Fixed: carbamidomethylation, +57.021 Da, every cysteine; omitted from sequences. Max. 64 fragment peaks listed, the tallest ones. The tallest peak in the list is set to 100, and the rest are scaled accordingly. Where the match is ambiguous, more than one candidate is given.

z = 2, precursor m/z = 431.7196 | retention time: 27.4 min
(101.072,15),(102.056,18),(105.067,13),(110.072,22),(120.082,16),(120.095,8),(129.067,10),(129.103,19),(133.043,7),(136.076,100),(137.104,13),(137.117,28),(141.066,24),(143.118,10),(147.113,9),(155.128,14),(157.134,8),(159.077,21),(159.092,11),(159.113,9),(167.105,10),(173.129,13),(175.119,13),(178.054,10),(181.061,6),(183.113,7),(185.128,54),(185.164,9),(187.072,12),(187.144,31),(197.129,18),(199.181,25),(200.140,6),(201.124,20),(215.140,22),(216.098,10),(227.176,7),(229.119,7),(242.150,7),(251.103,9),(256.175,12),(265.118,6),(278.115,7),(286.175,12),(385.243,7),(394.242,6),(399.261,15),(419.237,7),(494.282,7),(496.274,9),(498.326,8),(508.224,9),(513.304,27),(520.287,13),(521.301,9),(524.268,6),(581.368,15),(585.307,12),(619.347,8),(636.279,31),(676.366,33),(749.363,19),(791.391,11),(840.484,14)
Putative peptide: ADYNLTR(+10.01) (almost certain, 99%)
Elemental formula: C30[13C]6H57N7[15N]4O13
Monoisotopic mass: 861.4220 Da
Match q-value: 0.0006
Protein: Valine--tRNA ligase (VARS1, P26640)
Precursor neutral mass: 861.425 Da
Matched peaks: [(185.13, "y1"), (286.18, "y2"), (399.26, "y3"), (513.30, "y4"), (676.37, "y5"), (791.39, "y6"), (187.07, "b2"), (496.27, "y4-NH3"), (159.08, "a2"), (136.08, "imm. Y")]

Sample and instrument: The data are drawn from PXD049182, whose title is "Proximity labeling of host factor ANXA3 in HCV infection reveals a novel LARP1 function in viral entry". SILAC-labeled Huh7.5 cells, biotin labeling, streptavidin pull-down of mixed light/heavy lysates, SDS-PAGE and in-gel trypsin digestion; nanoAcquity C18 60 min gradient, Q Exactive DDA top15 HCD. Digested with trypsin. The measurements used Q Exactive as the mass spectrometer and HCD for fragmentation.